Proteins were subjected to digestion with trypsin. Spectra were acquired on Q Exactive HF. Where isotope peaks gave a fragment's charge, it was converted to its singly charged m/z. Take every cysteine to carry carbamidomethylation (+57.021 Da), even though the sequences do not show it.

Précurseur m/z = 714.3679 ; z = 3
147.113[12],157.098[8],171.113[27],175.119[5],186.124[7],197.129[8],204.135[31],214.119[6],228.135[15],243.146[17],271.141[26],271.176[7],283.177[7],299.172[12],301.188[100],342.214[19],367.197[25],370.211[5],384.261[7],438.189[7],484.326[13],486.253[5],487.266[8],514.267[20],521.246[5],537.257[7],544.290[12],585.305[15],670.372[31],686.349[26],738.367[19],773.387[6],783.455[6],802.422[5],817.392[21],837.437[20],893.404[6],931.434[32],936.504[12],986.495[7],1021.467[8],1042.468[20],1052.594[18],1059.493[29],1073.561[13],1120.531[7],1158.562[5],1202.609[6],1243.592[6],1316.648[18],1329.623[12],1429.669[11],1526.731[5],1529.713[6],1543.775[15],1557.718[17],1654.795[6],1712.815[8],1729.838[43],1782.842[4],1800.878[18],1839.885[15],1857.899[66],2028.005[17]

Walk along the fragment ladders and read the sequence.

At charge 3+, a precursor m/z of 714.3679 gives a neutral mass of 2140.082 Da.

y series | from C-terminus | start H2O + H+ (19.018):
y1 147.113: +128.095 = K
y2 204.135: +57.022 = G
y3 301.188: +97.053 = P
y4 487.266: +186.078 = W
y5 544.290: +57.024 = G
y7 738.367: +194.077 = a gap that fits G + H (order open)
y8 837.437: +99.070 = V
y9 936.504: +99.067 = V
y10 1073.561: +137.057 = H
y11 1202.609: +129.048 = E
y12 1316.648: +114.039 = N
y14 1543.775: +227.127 = a gap that fits A + R, or L/I + N, or Q + V (order open)
y? 1729.838: +186.063 = a gap that fits W, or A + D, or E + G (order open)
y? 1800.878: +71.040 = A
y? 1857.899: +57.021 = G
y? 2028.005: +170.106 = a gap that fits A + V, or G + L/I (order open)
Gap between the last y ion and the whole peptide (MH+): 113.08 = L/I

Partial sequence: L<170.106>GA<186.063><227.127>NEHVV<194.077>GWPGK. L stands for leucine or isoleucine, which have the same mass.

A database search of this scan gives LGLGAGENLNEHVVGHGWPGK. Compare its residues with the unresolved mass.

170.106: GL, 170.106 by calculation
186.063: GE, 186.064 by calculation
227.127: NL, 227.127 by calculation
194.077: GH, 194.080 by calculation
The whole peptide comes to 2140.081 Da, against 2140.082 measured.

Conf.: 99%
Ion assignments:
  301.19 y3
  1857.90 y18
  1729.84 y16
  204.14 y2
  171.11 b2
  837.44 y8
  738.37 y7
  1800.88 y17
  1316.65 y12
  2028.01 y20
  228.14 internal-NL
  1543.78 y14
  1839.89 y18-H2O
  1073.56 y10
  544.29 y5
  299.17 internal-GLGA
  936.50 y9
  147.11 y1
  157.10 internal-VG
  487.27 y4
  1712.82 y16-NH3
  283.18 y3-H2O
  186.12 y2-H2O
  438.19 internal-GHGW
  1202.61 y11
  1654.80 y15-H2O